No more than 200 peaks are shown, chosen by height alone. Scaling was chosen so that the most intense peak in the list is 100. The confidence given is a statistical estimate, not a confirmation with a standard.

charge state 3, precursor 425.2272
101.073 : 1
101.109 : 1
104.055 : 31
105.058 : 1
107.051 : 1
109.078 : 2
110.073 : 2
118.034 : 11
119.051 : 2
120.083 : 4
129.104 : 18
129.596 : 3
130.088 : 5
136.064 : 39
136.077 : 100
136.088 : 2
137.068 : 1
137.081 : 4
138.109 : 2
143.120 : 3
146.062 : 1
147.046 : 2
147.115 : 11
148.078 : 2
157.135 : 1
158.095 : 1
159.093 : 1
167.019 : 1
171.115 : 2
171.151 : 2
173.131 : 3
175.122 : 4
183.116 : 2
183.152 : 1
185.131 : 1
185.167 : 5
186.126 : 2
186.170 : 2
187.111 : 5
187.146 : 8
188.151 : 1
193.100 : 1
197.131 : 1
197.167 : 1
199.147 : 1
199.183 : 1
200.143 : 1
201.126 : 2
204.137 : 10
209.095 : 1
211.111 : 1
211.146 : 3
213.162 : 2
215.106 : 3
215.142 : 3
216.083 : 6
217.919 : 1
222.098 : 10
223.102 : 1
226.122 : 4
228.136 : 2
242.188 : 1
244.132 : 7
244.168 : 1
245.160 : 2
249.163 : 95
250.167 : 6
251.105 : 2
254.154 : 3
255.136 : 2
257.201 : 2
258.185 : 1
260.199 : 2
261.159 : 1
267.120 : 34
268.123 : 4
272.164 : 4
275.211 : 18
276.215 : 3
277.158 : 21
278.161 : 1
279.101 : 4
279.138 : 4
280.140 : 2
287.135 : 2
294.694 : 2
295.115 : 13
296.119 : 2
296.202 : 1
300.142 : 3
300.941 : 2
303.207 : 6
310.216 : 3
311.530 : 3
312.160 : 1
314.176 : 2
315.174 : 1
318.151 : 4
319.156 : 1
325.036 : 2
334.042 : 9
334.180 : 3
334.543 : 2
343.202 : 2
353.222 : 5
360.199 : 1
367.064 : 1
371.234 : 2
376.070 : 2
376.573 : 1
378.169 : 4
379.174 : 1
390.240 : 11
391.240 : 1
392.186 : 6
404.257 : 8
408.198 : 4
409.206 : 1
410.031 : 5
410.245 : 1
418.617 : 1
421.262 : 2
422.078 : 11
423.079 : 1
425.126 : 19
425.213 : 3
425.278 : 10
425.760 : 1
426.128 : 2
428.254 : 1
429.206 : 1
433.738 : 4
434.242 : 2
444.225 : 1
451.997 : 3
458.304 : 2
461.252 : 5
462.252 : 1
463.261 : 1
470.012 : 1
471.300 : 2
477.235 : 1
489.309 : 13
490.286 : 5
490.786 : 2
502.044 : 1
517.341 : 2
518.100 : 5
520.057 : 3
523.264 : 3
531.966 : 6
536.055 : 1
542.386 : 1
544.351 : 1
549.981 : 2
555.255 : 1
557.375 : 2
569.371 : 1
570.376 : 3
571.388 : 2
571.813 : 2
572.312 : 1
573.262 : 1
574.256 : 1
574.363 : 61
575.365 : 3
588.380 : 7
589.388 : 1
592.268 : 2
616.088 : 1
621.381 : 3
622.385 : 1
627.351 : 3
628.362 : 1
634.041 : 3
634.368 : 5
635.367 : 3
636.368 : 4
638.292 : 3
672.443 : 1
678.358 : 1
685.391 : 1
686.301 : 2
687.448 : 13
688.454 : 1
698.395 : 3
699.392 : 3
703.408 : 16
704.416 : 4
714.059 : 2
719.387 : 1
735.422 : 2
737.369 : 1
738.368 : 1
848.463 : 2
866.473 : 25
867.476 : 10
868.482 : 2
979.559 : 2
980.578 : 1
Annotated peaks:
mz,ion
101.109,imm. K
104.055,imm. M
105.058,imm. M 13C
129.104,y1-H2O
129.596,y2-NH3^2
130.088,y1-NH3
136.077,imm. Y
137.081,imm. Y 13C
138.109,y2^2
147.115,y1
187.111,y3-NH3^2
245.160,y4^2
257.201,y2-H2O
258.185,y2-NH3
267.120,a2
268.123,a2 13C
275.211,y2
276.215,y2 13C
294.694,y5^2
295.115,b2
296.119,b2 13C
314.176,DVV internal
343.202,y6-H2O^2
378.169,YDV internal
379.174,YDV internal 13C
390.240,y3
391.240,y3 13C
392.186,IYD internal
408.198,b3
429.206,DVVD internal
433.738,y7^2
434.242,y7^2 13C
471.300,y4-H2O
489.309,y4
490.286,y8^2
490.786,y8^2 13C
555.255,YIYD internal
571.813,y9^2
572.312,y9^2 13C
588.380,y5
589.388,y5 13C
685.391,y6-H2O
686.301,b5
703.408,y6
704.416,y6 13C
848.463,y7-H2O
866.473,y7
867.476,y7 13C
868.482,y7 13C2
979.559,y8
Call: MYIYDVVDKK
Probability: 99%
Runners-up: none close
Mass error: +13.6 ppm; Matched intensity: 39%; Bond coverage: 9 of 9; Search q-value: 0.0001; Protein: Pitrilysin family protein (RAK27_06505, A0AAW9K1V1); Location: 372-381; Observed mass: 1272.660 Da; Order not shown by the fragments: none

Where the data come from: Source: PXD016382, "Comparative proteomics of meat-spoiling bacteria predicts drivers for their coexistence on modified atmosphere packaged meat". Conditions of this sample: material: bacterial cells; medium: meat simulation medium; time: exponential growth phase. The protease used was trypsin. Spectra were recorded on Q Exactive HF-X using HCD fragmentation.